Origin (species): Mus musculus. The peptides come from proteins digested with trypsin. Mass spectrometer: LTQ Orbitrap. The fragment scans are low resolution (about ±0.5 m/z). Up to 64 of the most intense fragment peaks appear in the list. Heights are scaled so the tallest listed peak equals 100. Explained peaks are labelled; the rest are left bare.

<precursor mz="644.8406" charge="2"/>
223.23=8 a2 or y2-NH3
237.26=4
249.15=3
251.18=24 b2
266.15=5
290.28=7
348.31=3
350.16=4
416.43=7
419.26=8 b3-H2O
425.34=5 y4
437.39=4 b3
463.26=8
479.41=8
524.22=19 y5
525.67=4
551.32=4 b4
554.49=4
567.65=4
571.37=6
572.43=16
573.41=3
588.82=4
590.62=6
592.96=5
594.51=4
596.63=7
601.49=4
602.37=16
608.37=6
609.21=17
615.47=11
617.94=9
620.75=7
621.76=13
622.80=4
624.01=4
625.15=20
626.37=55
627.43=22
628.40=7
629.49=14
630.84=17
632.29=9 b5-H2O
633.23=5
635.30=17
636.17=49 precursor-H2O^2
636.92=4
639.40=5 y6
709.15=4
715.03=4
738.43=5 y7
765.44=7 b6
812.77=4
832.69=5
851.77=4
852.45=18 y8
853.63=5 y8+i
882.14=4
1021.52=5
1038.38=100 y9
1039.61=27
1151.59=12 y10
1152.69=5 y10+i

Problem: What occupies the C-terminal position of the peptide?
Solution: Lysine, symbol K.

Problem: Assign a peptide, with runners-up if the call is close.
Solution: HLWNVDVQGSK[Label:13C(6)], 0.99

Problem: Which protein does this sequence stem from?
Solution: Argininosuccinate lyase (Asl, Q91YI0), residues 33 to 43.

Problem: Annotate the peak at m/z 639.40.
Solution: The ion at m/z 639.40 is y6, corresponding to the last 6 residues (DVQGSK), charge 1+.

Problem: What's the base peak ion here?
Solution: It is y9 at m/z 1038.38: the last 9 residues (WNVDVQGSK), charge 1+.